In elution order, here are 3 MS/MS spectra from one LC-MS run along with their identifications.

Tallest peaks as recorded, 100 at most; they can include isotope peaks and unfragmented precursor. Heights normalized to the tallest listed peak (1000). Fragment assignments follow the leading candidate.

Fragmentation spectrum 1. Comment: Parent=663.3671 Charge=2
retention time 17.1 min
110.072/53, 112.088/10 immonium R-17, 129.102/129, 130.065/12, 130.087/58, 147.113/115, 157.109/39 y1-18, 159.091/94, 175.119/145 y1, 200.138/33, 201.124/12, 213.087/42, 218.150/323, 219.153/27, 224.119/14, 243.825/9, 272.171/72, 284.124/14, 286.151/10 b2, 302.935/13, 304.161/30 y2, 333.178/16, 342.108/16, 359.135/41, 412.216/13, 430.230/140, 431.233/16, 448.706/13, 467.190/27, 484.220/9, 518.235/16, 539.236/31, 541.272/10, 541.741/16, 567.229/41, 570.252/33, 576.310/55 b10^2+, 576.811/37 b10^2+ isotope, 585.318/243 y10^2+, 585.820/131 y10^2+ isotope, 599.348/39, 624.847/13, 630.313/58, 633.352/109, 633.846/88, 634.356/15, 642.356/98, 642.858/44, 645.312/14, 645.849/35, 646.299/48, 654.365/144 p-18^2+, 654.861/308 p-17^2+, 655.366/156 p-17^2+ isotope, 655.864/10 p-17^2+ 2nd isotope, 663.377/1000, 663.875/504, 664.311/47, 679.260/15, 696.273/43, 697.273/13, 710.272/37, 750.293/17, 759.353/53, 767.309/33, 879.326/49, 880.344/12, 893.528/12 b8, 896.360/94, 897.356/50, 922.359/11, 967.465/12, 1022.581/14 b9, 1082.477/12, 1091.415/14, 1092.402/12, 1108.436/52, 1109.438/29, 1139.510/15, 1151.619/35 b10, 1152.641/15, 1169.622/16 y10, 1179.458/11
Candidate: RELGALPREER (probable)
Modifications: none; Matched intensity: 25%; Cleavages seen: 5 of 10; Precursor neutral mass: 1324.720 Da; Stretches of unproven order: L3-R8
Probable second peptide in the scan: WGDAHEAEPDAK/2 at m/z 663.29, with 147.113 is y1, 218.150 is y2, 333.178 is y3, 359.135 is b3, 430.230 is y4, 567.229 is b5, 630.313 is y6, 696.273 is b6, 759.353 is y7, 767.309 is b7, 1082.477 is y10, 1108.436 is b10

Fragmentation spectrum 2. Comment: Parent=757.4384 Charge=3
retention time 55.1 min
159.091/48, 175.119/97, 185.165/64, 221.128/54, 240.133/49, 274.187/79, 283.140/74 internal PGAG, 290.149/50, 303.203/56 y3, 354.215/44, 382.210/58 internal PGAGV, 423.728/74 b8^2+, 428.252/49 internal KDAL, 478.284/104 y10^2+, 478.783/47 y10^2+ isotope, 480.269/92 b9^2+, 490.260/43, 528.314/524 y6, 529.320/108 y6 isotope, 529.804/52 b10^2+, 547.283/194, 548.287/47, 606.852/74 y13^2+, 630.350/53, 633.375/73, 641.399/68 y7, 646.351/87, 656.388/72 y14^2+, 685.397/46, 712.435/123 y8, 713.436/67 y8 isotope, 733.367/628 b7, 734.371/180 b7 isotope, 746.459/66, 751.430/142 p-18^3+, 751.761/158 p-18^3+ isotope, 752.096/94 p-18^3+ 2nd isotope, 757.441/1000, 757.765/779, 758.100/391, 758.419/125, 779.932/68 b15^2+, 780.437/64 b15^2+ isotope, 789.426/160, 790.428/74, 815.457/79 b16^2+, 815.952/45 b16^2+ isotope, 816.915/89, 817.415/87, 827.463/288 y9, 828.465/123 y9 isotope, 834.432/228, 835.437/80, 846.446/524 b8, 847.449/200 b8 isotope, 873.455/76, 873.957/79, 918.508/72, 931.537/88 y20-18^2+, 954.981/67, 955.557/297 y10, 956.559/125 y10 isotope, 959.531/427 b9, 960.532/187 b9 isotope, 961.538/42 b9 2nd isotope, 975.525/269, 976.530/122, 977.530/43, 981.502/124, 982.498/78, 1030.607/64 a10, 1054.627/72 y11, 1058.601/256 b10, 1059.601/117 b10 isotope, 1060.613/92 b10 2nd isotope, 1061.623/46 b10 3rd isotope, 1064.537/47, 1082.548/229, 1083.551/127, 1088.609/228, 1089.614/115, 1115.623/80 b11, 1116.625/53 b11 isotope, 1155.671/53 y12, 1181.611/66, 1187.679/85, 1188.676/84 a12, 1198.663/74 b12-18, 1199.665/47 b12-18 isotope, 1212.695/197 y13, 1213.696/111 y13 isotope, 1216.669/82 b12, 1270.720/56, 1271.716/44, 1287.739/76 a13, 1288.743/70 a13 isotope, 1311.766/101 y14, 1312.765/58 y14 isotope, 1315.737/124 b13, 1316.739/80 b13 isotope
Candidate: RYAGIGDIIVGTVKDALPGAGVK (probable)
Modifications: none; Matched intensity: 55%; Cleavages seen: 12 of 22; Precursor neutral mass: 2269.293 Da; Stretches of unproven order: R1-D7, P18-A20, G21-K23
Probable second peptide in the scan: RLTYVLGDGLVTFTSVGSEVR/3 at m/z 757.08, with 175.119 is y1, 274.187 is y2, 490.260 is y4, 547.283 is y5, 633.375 is b5, 646.351 is y6, 746.459 is b6, 834.432 is y8, 918.508 is b8, 975.525 is b9, 981.502 is y9, 1082.548 is y10, 1088.609 is b10, 1181.611 is y11, 1187.679 is b11

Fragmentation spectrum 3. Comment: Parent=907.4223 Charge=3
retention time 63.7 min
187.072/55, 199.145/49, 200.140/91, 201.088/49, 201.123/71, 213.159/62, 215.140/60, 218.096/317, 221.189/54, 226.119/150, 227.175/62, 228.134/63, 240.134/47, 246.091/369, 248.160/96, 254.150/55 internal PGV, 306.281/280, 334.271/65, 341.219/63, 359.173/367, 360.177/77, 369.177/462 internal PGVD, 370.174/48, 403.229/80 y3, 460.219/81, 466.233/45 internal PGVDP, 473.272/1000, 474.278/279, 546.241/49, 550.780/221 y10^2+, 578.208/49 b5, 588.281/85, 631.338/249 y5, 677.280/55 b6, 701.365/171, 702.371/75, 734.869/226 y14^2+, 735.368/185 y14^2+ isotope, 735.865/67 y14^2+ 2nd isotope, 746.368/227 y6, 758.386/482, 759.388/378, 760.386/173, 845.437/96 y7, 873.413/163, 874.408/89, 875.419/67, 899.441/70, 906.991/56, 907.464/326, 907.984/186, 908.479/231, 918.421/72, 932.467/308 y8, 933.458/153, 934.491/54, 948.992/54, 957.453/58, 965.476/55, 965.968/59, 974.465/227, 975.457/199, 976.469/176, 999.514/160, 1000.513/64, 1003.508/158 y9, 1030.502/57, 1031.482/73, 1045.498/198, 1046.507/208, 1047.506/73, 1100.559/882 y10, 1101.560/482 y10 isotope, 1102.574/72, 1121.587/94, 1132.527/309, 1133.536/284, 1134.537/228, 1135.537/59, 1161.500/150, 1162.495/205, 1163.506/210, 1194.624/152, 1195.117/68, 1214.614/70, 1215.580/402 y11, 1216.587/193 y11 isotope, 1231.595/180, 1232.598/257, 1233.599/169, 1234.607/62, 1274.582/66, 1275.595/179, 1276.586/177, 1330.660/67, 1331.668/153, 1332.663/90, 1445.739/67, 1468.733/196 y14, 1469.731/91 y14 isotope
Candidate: DGEEFVAEFDLPGVDPASVDLDVER (probable)
Modifications: none; Matched intensity: 29%; Cleavages seen: 11 of 24; Precursor neutral mass: 2719.245 Da; Stretches of unproven order: D1-F5, A7-L11, P12-V14, L21-D22, V23-R25
Probable second peptide in the scan: NMITGAAQMDGAILVVSATDGPMPQTK/3 at m/z 906.45, with 246.091 is b2, 248.160 is y2, 359.173 is b3, 460.219 is b4, 473.272 is y4, 588.281 is b6, 701.365 is y6, 758.386 is y7, 873.413 is y8, 918.421 is b9, 974.465 is y9, 1045.498 is y10, 1132.527 is y11, 1161.500 is b12, 1231.595 is y12, 1274.582 is b13, 1330.660 is y13

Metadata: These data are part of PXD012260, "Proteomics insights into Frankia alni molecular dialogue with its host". Species sampled: Frankia alni ACN14a. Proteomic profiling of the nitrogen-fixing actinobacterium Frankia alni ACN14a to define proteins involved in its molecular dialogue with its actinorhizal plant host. Recorded for this sample: strain: ACN14a. Enzyme used for proteolysis: trypsin. Data were collected on Q Exactive.